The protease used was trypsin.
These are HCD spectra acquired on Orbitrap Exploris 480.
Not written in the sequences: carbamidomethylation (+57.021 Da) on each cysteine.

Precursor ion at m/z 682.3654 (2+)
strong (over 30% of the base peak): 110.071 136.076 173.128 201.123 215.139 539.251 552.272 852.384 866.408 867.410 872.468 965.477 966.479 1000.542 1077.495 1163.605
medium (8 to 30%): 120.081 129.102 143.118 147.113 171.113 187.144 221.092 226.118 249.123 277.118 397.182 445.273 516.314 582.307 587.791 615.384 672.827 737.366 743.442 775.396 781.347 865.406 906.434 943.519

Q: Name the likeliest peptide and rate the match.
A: TVYGAEQVAGQLK (99%)

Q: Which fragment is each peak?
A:
129.102 → y1-H2O
136.076 → imm Y
143.118 → internal VA-CO
147.113 → y1
171.113 → internal VA
173.128 → a2
201.123 → b2
221.092 → internal YG
445.273 → y4
516.314 → y5
582.307 → y11++
615.384 → y6
743.442 → y7
943.519 → y9
1000.542 → y10
1163.605 → y11

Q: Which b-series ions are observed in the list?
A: b2.

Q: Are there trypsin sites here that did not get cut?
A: No site was missed.